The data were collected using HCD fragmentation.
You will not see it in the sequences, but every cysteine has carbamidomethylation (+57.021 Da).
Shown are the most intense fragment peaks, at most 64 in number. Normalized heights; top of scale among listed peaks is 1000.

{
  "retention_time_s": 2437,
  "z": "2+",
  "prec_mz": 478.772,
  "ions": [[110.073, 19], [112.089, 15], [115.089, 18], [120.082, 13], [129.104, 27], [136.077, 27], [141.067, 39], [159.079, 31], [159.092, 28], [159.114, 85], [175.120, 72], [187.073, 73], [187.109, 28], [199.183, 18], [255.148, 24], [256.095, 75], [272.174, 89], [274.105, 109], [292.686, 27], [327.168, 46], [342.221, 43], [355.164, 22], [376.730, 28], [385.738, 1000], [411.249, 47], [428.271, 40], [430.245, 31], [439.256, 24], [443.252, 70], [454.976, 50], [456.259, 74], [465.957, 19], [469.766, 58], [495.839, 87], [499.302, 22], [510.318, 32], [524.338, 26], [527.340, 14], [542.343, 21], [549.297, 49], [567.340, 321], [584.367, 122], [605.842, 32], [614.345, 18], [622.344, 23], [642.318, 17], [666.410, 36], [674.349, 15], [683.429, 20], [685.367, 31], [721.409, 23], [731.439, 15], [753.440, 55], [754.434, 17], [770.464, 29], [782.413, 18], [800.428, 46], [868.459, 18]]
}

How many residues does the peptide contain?
9 residues in total.

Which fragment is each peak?
112.089 immonium R-NH3; 159.079 a2; 159.114 int(SV-CO); 175.120 y1; 187.073 b2; 187.109 int(SV); 255.148 y2-NH3; 256.095 b3-H2O; 272.174 y2; 274.105 b3; 292.686 y5++; 342.221 y6++; 355.164 b4-H2O; 376.730 y7-H2O++; 385.738 y7++; 411.249 y3-NH3; 428.271 y3; 443.252 y8++; 469.766 p-H2O++; 510.318 y4-NH3; 527.340 y4; 567.340 y5-NH3; 584.367 y5; 666.410 y6-NH3; 683.429 y6; 685.367 b7; 753.440 y7-NH3; 770.464 y7; 782.413 b8

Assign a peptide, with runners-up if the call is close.
* ADSVGVRPR	high, 99%

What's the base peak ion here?
The signal at m/z 385.738 is annotated y7++: the last 7 residues (SVGVRPR), charge 2+.

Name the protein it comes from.
Thyrotropin-releasing hormone-degrading ectoenzyme (TRHDE, Q9UKU6), residues 65 to 73.

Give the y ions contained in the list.
y1, y2, y3, y4, y5, y6, y7 and y8.

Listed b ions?
b2, b3, b7 and b8.